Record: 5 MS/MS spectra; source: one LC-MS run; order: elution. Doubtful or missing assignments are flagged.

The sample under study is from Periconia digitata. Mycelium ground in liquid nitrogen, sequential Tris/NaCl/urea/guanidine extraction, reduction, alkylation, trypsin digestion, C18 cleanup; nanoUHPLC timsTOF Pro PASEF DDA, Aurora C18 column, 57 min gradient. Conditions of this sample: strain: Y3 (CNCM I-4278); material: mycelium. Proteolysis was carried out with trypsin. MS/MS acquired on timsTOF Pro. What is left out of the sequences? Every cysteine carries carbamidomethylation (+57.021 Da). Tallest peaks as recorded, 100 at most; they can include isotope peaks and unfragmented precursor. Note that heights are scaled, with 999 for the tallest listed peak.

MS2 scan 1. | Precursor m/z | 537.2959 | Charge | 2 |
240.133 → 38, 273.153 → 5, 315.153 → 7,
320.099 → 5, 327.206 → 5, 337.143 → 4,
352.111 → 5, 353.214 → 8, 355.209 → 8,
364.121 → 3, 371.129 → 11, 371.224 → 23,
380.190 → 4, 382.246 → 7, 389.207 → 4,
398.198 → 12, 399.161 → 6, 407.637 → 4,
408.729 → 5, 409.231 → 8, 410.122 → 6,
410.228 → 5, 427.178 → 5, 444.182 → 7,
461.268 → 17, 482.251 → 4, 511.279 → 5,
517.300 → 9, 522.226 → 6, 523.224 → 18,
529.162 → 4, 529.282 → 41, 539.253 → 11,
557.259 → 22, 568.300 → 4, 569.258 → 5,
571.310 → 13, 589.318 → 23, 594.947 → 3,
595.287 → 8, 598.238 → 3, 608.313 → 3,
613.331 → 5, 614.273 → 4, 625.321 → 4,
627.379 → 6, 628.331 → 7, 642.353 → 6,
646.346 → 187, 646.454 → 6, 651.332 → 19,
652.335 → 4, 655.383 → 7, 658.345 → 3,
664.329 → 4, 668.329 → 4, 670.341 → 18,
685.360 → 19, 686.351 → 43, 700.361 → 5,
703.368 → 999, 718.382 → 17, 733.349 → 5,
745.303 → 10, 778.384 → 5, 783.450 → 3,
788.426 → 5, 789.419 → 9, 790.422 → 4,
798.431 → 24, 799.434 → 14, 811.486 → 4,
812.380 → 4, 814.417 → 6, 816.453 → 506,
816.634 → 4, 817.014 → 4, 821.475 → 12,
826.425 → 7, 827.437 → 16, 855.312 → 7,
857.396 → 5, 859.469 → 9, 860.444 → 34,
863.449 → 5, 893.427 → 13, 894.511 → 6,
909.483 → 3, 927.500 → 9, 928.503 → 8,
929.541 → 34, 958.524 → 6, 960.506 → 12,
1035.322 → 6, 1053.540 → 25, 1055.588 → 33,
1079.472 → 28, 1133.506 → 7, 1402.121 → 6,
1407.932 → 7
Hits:
  LVTGGNAKEGK [outside chance, 30%]
Peak labels: 353.214 (b4-H2O) | 371.224 (b4) | 461.268 (y4) | 613.331 (b7) | 628.331 (y6-H2O) | 646.346 (y6) | 685.360 (y7-H2O) | 703.368 (y7) | 960.506 (y10)

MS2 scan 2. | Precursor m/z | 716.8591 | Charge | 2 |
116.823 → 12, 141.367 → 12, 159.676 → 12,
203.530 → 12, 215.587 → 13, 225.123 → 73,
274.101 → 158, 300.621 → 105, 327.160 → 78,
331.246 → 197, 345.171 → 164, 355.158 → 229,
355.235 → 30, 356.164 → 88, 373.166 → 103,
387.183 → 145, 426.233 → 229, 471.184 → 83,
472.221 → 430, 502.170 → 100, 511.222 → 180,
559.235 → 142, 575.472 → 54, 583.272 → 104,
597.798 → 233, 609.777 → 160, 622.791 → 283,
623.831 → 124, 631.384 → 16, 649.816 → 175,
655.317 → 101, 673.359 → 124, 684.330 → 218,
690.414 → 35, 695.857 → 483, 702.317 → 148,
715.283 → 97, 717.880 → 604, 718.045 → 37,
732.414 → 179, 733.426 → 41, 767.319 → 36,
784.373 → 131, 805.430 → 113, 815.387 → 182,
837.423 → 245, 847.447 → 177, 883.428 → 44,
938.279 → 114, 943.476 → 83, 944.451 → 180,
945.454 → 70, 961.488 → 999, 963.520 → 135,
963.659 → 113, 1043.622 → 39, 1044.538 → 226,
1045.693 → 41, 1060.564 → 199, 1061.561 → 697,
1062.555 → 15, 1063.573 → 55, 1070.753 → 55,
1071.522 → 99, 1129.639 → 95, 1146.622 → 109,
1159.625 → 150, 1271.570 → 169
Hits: no reliable match

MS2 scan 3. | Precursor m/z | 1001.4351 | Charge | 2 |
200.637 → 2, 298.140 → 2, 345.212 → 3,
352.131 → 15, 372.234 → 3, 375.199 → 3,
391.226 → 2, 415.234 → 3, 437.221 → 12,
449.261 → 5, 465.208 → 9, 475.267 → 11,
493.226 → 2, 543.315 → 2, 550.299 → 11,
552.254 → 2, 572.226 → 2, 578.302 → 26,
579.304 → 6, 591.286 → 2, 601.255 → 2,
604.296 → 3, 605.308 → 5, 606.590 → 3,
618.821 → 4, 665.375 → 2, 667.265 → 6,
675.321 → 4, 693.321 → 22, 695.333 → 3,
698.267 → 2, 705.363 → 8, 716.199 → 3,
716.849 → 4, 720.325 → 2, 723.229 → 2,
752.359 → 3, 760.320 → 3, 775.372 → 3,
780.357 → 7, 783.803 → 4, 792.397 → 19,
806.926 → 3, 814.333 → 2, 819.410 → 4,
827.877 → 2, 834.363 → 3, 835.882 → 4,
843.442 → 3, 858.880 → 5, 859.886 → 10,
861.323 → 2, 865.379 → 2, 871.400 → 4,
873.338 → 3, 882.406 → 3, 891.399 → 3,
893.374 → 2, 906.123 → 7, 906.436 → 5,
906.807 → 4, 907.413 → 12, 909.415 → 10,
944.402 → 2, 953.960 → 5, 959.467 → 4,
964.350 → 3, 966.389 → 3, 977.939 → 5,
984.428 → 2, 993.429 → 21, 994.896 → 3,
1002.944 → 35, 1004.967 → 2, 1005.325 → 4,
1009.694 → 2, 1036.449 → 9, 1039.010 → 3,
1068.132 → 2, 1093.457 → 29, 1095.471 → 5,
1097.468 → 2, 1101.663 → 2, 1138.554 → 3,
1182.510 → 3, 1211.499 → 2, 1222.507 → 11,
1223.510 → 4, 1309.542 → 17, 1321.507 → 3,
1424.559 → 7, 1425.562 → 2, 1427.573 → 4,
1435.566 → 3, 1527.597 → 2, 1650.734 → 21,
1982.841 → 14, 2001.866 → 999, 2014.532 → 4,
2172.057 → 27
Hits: unassigned

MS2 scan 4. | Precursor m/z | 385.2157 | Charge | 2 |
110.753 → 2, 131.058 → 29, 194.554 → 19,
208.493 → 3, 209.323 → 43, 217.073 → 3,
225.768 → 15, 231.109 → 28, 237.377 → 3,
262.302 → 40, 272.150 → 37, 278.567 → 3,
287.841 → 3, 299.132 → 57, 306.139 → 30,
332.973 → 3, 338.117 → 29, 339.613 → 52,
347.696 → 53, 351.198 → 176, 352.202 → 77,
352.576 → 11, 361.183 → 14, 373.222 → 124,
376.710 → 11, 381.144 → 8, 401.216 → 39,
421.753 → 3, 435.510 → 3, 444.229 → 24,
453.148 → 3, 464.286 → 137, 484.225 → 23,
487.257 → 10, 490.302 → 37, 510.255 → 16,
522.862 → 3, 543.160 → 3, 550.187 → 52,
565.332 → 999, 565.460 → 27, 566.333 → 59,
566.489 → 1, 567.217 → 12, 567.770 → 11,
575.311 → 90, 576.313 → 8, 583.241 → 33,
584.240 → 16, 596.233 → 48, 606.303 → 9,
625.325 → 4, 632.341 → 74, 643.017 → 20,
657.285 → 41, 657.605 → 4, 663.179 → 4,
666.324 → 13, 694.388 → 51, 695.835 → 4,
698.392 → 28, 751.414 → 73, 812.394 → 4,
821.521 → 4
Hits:
  GFTIFGK [outside chance, 25%]
Peak labels: 306.139 (b3) | 347.696 (y6-H2O++) | 351.198 (y3) | 352.202 (y3 iso1) | 376.710 (precursor-NH3++) | 401.216 (b4-H2O) | 464.286 (y4) | 565.332 (y5) | 566.333 (y5 iso1) | 694.388 (y6-H2O)

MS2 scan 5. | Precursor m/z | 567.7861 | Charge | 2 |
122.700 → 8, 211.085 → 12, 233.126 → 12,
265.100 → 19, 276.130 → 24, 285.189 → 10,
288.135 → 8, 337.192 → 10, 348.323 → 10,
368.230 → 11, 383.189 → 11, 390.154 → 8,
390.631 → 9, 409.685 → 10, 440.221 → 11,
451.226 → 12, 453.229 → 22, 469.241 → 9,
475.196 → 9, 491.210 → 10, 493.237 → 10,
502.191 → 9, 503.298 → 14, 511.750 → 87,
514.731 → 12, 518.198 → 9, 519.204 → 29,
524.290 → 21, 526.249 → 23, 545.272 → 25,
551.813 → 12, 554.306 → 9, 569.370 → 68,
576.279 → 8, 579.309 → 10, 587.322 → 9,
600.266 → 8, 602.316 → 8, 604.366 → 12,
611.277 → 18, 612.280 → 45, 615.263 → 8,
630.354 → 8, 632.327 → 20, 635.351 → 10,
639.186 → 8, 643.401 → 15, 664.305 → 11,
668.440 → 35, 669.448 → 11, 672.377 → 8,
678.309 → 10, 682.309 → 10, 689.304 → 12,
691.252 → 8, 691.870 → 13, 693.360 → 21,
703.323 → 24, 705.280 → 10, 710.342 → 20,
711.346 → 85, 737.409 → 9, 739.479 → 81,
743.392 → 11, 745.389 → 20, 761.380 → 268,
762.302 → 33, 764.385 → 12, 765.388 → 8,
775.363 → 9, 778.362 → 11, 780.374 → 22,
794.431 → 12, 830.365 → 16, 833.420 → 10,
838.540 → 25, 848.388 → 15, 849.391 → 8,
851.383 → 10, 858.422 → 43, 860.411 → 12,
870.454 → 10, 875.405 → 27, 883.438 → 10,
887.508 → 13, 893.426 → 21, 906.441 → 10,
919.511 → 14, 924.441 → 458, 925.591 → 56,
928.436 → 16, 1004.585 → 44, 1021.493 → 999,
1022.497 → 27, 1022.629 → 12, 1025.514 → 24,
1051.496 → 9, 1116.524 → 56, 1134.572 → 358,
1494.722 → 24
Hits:
  IPYEEWGLK [favoured, 80%]
Peak labels: 502.191 (int. EEWG) | 503.298 (y4) | 519.204 (int. PYEE) | 705.280 (int. PYEEW) | 761.380 (y6) | 762.302 (int. PYEEWG) | 906.441 (y7-H2O) | 924.441 (y7) | 1021.493 (y8) | 1022.497 (y8 iso1) | 1134.572 (precursor)